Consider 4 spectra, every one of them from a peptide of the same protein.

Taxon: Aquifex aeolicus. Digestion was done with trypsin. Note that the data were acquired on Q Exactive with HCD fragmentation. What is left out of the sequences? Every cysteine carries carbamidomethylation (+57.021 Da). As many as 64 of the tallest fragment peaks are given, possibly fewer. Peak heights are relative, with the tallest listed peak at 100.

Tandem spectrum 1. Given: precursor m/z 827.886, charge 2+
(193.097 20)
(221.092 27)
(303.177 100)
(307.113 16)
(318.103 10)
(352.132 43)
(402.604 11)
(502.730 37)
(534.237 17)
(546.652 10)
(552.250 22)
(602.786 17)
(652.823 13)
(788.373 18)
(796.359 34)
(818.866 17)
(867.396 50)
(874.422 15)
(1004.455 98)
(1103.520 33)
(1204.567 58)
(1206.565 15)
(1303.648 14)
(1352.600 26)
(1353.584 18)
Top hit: GYMVTVHAYTNDQR
Certainty: near certain, 99%
Annotated peaks: a2+ 193.097, b2+ 221.092, y2+ 303.177, b3+ 352.132, y8++ 502.730, b5-H2O+ 534.237, b5+ 552.250, y10++ 602.786, b7+ 788.373, y6+ 796.359, y7+ 867.396, y8+ 1004.455, y9+ 1103.520, y10+ 1204.567, y11+ 1303.648, b12+ 1352.600

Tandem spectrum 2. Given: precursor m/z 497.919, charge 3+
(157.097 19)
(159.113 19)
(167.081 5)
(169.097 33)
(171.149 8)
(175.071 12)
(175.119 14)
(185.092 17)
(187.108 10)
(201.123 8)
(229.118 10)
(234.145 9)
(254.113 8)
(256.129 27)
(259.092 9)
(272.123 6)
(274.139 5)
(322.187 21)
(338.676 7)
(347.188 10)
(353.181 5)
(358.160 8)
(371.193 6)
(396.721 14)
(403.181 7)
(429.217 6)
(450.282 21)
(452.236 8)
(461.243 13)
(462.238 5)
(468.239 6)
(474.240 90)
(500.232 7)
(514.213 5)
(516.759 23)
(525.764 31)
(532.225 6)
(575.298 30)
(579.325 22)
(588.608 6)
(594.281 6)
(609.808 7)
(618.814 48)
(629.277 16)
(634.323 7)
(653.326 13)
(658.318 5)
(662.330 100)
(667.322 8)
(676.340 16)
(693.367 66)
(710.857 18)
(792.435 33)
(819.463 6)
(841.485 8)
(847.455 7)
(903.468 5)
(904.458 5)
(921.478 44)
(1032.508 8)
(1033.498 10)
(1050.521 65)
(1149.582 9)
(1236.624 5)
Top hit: APSSVEEVNEKFR
Certainty: near certain, 99%
Annotated peaks: int. PS-CO 157.097, int. SV-CO 159.113, int. PS-H2O 167.081, b2+ 169.097, int. SS 175.071, y1+ 175.119, int. PS 185.092, int. SV 187.108, int. VE-CO 201.123, int. VE 229.118, int. PSS-H2O 254.113, b3+ 256.129, int. EE 259.092, int. PSS 272.123, int. SSV 274.139, y2+ 322.187, y5-NH3++ 338.676, y5++ 347.188, int. VEE 358.160, int. PSSV 371.193, y6++ 396.721, int. SSVE 403.181, y3+ 450.282, y7-H2O++ 452.236, y7++ 461.243, y12+++ 474.240, int. PSSVE 500.232, y8-H2O++ 516.759, y8++ 525.764, y9++ 575.298, y4+ 579.325, y10-H2O++ 609.808, y10++ 618.814, int. PSSVEE 629.277, y11-H2O++ 653.326, y11++ 662.330, y5-NH3+ 676.340, y5+ 693.367, y12++ 710.857, y6+ 792.435, y7-H2O+ 903.468, y7-NH3+ 904.458, y7+ 921.478, y8-H2O+ 1032.508, y8-NH3+ 1033.498, y8+ 1050.521, y9+ 1149.582, y10+ 1236.624

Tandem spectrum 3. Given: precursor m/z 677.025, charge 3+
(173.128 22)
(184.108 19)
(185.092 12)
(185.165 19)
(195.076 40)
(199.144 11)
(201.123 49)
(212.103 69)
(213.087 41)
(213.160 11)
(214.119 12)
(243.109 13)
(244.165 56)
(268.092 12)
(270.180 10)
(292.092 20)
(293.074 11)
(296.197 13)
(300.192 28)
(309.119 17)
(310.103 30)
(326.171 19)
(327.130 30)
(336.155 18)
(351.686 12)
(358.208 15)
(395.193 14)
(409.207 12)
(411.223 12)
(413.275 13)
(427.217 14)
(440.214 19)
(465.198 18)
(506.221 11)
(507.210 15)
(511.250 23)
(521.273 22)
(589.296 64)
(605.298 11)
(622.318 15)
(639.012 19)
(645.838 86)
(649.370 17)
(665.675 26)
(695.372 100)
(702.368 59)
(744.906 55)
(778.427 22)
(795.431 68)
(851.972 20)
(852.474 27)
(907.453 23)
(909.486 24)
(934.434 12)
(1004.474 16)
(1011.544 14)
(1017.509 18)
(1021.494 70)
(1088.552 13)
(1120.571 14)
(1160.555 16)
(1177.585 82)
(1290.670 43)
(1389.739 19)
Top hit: NPDITVVLGVNEEKYNPK
Certainty: near certain, 99%
Annotated peaks: int. TV-CO 173.128, a2+ 184.108, int. PD-CO 185.092, int. VL-CO 185.165, b2-NH3+ 195.076, int. VV 199.144, int. TV 201.123, b2+ 212.103, int. PD 213.087, int. VL 213.160, int. VN 214.119, y2+ 244.165, int. VLG 270.180, int. TVV 300.192, b3-H2O+ 309.119, b3-NH3+ 310.103, int. PDI 326.171, b3+ 327.130, y3+ 358.208, int. ITVV 413.275, int. PDIT 427.217, b4+ 440.214, y8++ 511.250, y4+ 521.273, y10++ 589.296, b6-H2O+ 622.318, y17+++ 639.012, y11++ 645.838, y5+ 649.370, y12++ 695.372, y13++ 744.906, y14++ 795.431, y15++ 851.972, y15++ iso1 852.474, y7+ 907.453, y8-NH3+ 1004.474, y8+ 1021.494, y9+ 1120.571, y10-NH3+ 1160.555, y10+ 1177.585, y11+ 1290.670, y12+ 1389.739

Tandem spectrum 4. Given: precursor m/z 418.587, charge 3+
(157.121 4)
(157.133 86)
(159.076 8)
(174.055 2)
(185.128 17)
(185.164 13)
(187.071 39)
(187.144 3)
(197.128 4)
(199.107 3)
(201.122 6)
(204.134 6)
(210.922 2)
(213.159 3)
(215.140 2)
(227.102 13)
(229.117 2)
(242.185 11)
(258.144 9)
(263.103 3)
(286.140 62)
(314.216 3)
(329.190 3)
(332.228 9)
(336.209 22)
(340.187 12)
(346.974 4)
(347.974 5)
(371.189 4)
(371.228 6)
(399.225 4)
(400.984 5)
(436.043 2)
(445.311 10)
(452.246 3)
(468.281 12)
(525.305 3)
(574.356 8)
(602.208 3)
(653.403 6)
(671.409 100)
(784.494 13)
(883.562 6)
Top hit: AIGEVIPELKGK
Certainty: near certain, 99%
Annotated peaks: a2+ 157.133, int. GE-CO 159.076, b2+ 185.128, int. VI-CO 185.164, int. GE 187.071, int. PE-CO 199.107, int. EV-CO 201.122, y2+ 204.134, int. VI 213.159, int. PE 227.102, int. EV 229.117, int. LK 242.185, int. GEV 286.140, y3-H2O+ 314.216, y3+ 332.228, y6++ 336.209, int. IPE 340.187, b4+ 371.189, int. ELK 371.228, int. IGEV 399.225, y4+ 445.311, b5-H2O+ 452.246, int. PELK 468.281, int. PELKG 525.305, y5+ 574.356, y6-H2O+ 653.403, y6+ 671.409, y7+ 784.494, y8+ 883.562

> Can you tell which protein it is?
Glyceraldehyde-3-phosphate dehydrogenase (gap, O67161).

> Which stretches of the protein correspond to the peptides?
NPDITVVLGVNEEKYNPK (125-142), GYMVTVHAYTNDQR (173-186), AIGEVIPELKGK (215-226), APSSVEEVNEKFR (251-263).

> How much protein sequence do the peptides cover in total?
Together they cover 57 out of 342 residues (17%).